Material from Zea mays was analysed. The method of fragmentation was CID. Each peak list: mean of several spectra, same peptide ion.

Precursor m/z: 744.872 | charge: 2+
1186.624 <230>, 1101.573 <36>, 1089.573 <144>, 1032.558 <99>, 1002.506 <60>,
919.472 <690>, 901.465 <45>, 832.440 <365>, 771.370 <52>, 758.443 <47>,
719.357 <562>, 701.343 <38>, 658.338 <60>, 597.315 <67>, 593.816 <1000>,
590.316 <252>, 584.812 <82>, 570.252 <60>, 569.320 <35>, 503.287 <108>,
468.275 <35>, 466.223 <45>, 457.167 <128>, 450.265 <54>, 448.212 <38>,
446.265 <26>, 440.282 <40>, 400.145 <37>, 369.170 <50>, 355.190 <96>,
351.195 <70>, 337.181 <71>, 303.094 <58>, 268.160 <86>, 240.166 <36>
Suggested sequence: [+42.0106]-MEPGLSIESGSAIR, confident
Modifications: acetylation on the N-terminus; Elemental formula: C62H105N17O23S; Theoretical neutral mass: 1487.7290 Da
Fragment matches: 593.816 [y12^2] | 919.472 [y9] | 719.357 [y7] | 832.440 [y8] | 590.316 [y6] | 1186.624 [y12] | 1089.573 [y11] | 457.167 [b4] | 503.287 [y5] | 1032.558 [y10] | 355.190 [int. PGLS] | 268.160 [int. PGL] | 584.812 [y12-H2O^2] | 597.315 [int. PGLSIE] | 570.252 [b5] | 658.338 [y13^2] | 303.094 [b2] | 901.465 [y9-H2O] | 701.343 [y7-H2O] | 400.145 [b3] | 468.275 [int. PGLSI] | 446.265 [y4]